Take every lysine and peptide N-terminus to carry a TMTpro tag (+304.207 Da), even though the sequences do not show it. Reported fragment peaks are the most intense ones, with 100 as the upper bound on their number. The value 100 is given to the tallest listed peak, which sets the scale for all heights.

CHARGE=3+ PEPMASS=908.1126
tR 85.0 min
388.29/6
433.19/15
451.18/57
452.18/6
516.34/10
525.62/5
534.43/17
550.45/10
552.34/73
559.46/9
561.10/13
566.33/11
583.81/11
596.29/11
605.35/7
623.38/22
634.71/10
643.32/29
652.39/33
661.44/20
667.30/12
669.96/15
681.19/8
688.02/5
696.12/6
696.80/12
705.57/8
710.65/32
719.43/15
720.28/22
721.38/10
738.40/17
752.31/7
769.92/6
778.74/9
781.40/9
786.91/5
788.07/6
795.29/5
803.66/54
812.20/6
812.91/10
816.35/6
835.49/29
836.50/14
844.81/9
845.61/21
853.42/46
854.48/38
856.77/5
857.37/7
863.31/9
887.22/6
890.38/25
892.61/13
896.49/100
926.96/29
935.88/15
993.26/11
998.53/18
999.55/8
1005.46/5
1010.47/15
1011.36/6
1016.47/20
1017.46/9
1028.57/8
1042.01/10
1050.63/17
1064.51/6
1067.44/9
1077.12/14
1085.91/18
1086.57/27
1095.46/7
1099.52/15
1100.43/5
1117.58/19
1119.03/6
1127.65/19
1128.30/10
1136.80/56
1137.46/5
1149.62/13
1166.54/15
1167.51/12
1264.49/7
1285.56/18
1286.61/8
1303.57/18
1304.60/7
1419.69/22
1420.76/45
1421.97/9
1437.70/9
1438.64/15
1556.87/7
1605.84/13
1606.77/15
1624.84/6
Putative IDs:
1) QYANDNGVD[-18.0106]GVWTYDDATK: 60%
2) QYANDNGVDGVWT[-18.0106]YDDATK: 15%
3) something else: 25%
The site of the modification is ambiguous.
Measured neutral mass: 2721.316 Da
Fragment ions (best match): y1 (451.18), y2 (552.34), y3 (623.38), y4 (738.40), y5 (853.42), y6 (1016.47), y7 (1117.58), y7 2+ (559.46), y8 (1303.57), y11 (1556.87), y11 2+ (778.74), y13 2+ (857.37), y16 2+ (1028.57), b2 (596.29), b3 (667.30), b4 (781.40), b5 (896.49), b6 (1010.47), b7 (1067.44), b8 (1166.54), b11 (1419.69), b11 2+ (710.65), b12 (1605.84), b12 2+ (803.66), b14 2+ (935.88), b16 2+ (1050.63), b17 2+ (1085.91), b18 2+ (1136.80), y3-H2O (605.35), y6-H2O (998.53), y7-H2O (1099.52), y11-H2O 2+ (769.92), b17-H2O 2+ (1077.12), b18-H2O 2+ (1127.65), b1 or y1-H2O (433.19), b7 2+ or y2-H2O (534.43), y1 13C (452.18), b6 13C (1011.36), y6 13C (1017.46), y7-H2O 13C (1100.43), b8 13C (1167.51), y8 13C (1304.60), b12 13C (1606.77)

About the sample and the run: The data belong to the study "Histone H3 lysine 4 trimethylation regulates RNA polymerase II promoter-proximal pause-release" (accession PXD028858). The sample was sourced from Mus musculus. Conditions of this sample: strain: E14 embryonic stem cells, DPY30-mAID; material: cells; extract: immunoprecipitate; mixed conditions: vehicle (DMSO) 0 h and auxin 8 h; anti-RNA polymerase II and IgG control pull-downs. The protease used was trypsin. Fragmentation: CID; instrument: Orbitrap Fusion Lumos. Low-resolution MS/MS; allow 0.5 m/z on fragment masses.